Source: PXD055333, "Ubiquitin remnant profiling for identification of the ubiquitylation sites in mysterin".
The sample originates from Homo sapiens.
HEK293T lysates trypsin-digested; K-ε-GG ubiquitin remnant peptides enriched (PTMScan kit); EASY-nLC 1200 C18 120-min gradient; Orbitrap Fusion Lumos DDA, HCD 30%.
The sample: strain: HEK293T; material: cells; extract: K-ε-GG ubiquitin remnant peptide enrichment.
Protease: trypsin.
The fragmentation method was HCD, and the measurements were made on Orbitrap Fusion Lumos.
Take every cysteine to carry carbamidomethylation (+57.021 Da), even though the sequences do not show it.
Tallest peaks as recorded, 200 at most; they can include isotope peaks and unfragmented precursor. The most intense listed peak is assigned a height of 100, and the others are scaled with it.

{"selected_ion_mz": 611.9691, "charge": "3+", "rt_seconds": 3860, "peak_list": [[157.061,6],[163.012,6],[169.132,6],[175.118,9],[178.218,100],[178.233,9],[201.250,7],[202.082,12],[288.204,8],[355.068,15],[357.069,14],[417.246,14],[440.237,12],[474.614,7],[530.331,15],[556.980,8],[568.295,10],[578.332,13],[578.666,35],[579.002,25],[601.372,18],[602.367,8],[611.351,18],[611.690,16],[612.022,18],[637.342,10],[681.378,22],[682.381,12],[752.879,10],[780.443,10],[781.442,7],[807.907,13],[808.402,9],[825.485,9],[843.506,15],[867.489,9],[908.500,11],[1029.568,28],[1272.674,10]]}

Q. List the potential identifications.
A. SNQTMGWGEK[+114.0429]AIEIR - 0.99

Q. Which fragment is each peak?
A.
ion	m/z
y1	175.118
y2	288.204
y3	417.246
y4	530.331
y5	601.372
y6	843.506
y8	1029.568
y10	1272.674
y12^2	752.879
b2	202.082
y6-H2O	825.485
y13-H2O^2	807.907
y13-H2O^2 13C	808.402

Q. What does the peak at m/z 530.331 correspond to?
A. The ion at m/z 530.331 is y4, corresponding to the last 4 residues (IEIR), charge 1+.

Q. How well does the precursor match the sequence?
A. Compared with the calculated m/z (611.9686), the error amounts to +0.8 ppm.